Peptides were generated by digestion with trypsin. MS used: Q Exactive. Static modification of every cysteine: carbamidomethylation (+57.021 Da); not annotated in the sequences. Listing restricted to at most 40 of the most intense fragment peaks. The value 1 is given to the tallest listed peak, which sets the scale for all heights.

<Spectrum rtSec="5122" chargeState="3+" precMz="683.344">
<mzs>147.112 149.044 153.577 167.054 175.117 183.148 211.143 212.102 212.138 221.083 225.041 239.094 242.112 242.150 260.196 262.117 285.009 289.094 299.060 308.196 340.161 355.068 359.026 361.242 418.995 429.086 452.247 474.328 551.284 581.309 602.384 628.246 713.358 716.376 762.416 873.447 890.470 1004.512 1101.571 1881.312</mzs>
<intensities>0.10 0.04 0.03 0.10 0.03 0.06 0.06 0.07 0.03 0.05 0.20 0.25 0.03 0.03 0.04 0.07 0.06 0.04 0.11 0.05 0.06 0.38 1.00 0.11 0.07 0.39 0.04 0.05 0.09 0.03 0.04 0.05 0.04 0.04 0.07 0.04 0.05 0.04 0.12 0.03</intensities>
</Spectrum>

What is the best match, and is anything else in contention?
SGPPLFNFSPNQCQITLK
Match probability: 99%

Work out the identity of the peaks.
m/z 147.112: y_1
m/z 242.112: b_3
m/z 260.196: y_2
m/z 308.196: int(PPL)
m/z 340.161: int(PNQ)
m/z 361.242: y_3
m/z 452.247: b_5
m/z 474.328: y_4
m/z 551.284: y_9^2
m/z 581.309: b_6-18
m/z 602.384: y_5
m/z 628.246: int(PNQCQ)
m/z 713.358: b_7
m/z 716.376: int(PPLFNF)
m/z 762.416: y_6
m/z 873.447: y_7-17
m/z 890.470: y_7
m/z 1004.512: y_8
m/z 1101.571: y_9

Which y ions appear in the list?
y1, y2, y3, y4, y5, y6, y7, y8 and y9.

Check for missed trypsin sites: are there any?
Missed sites: 0.